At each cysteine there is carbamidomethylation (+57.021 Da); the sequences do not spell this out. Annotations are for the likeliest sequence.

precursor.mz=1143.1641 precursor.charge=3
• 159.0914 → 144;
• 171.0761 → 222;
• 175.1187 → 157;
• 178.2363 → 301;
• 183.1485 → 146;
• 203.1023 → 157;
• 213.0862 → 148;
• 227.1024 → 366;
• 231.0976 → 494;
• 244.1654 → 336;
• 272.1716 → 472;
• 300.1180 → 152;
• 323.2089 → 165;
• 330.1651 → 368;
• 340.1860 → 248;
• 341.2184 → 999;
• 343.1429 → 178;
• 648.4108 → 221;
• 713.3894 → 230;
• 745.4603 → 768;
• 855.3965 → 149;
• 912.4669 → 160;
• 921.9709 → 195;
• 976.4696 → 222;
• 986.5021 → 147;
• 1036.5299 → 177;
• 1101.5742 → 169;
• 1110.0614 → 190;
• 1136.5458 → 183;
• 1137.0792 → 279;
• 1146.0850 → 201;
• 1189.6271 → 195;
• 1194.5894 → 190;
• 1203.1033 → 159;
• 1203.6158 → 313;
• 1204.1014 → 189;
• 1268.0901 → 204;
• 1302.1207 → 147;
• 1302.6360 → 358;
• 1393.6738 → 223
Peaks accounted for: [(171.0761, "b2-H3PO4"), (175.1187, "y1"), (272.1716, "y2"), (300.1180, "b3-H3PO4"), (330.1651, "ESL internal"), (713.3894, "y12^2"), (1036.5299, "y18^2"), (1110.0614, "y19^2"), (1137.0792, "y20-NH3^2"), (1194.5894, "y21-NH3^2"), (1203.1033, "y21^2"), (1302.1207, "y23-H3PO4^2")]
Matches:
1. S[+79.9663]TEESLS[+79.9663]EDAFTESELSPIREELLSSEPR (weak)
2. ST[+79.9663]EESLS[+79.9663]EDAFTESELSPIREELLSSEPR (very weak)
3. S[+79.9663]TEES[+79.9663]LSEDAFTESELSPIREELLSSEPR (very weak)
4. STEES[+79.9663]LS[+79.9663]EDAFTESELSPIREELLSSEPR (very weak)
From protein: Oxidation resistance protein 1 (Oxr1, Q4KMM3)
Protein positions: 330-358
Organism: Mus musculus
Precursor neutral mass: 3426.470 Da

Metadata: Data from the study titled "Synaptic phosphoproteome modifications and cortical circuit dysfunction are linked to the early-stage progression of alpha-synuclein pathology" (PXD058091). Source species: Mus musculus. Conditions of this sample: strain: C57; material: sensorimotor cortex homogenate; treatment: alpha-synuclein preformed fibrils; time: 3 months post-injection; extract: phosphopeptide enrichment (PolyMAC). Protease: trypsin. Acquisition: HCD on Orbitrap Fusion Lumos.